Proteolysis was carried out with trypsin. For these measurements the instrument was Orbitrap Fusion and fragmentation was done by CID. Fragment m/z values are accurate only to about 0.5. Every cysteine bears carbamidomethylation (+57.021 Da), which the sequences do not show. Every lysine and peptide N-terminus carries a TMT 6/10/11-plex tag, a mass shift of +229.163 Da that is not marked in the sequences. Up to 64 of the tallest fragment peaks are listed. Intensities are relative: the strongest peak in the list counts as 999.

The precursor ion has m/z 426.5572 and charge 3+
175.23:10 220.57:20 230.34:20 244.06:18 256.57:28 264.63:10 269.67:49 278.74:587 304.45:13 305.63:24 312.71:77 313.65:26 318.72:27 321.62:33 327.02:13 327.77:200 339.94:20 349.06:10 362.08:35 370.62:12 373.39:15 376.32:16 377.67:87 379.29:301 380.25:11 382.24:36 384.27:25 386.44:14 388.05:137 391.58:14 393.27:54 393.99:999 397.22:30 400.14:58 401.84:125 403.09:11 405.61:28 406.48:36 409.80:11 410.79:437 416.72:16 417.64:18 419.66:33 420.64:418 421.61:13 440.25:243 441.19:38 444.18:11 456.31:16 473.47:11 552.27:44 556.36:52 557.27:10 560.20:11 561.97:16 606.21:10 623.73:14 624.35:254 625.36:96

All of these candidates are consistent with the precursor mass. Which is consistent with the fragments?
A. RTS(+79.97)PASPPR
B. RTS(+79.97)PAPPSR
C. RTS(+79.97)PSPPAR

C, peptide RTS(+79.97)PSPPAR.

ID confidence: 95%
Fragment matches:
precursor-H3PO4(3+)	393.99
b3-H3PO4(2+)	278.74
b5-H2O(2+)	410.79
precursor-H2O(3+)	420.64
y6	624.35
y4	440.25
y6 13C	625.36
y6(2+)	312.71
b3-H3PO4	556.36
b8(2+)	552.27
y4 13C	441.19
b3-H3PO4 13C	557.27